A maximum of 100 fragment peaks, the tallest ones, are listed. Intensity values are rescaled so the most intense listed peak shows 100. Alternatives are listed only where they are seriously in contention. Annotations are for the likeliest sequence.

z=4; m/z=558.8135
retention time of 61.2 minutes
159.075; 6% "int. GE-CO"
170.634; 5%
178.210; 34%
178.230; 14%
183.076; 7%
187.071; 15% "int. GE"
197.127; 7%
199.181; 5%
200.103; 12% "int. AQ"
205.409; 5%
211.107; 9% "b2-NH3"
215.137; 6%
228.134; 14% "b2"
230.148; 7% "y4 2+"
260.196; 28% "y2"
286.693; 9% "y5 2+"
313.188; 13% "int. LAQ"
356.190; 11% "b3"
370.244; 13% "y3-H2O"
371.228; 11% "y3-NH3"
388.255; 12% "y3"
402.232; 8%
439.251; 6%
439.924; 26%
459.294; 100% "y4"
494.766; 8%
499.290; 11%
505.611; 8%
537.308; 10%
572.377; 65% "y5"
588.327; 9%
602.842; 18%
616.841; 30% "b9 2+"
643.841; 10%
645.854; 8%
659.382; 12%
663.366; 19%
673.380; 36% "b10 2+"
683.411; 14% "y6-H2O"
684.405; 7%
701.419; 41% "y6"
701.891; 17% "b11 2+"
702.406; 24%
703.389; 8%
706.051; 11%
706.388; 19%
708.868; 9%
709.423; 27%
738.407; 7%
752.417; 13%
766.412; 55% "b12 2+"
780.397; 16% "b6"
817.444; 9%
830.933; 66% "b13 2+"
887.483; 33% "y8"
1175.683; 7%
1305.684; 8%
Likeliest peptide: VQQMHRPK[GG]LIGEELAQLK
Conf.: very high
Close rivals: nothing close
Formula: C97H166N30O28S
Precursor error: +1.8 ppm
Organism: Homo sapiens
Observed mass: 2231.225 Da
Residues the ladder does not order: V1-Q2, M4-R6, P7-L9, L17-K18

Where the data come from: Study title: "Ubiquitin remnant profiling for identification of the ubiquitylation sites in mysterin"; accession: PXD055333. This sample is of Homo sapiens origin. Recorded for this sample: strain: HEK293T; material: cells; extract: K-ε-GG ubiquitin remnant peptide enrichment. Proteolysis was carried out with trypsin. Acquisition details: instrument Orbitrap Fusion Lumos, fragmentation HCD.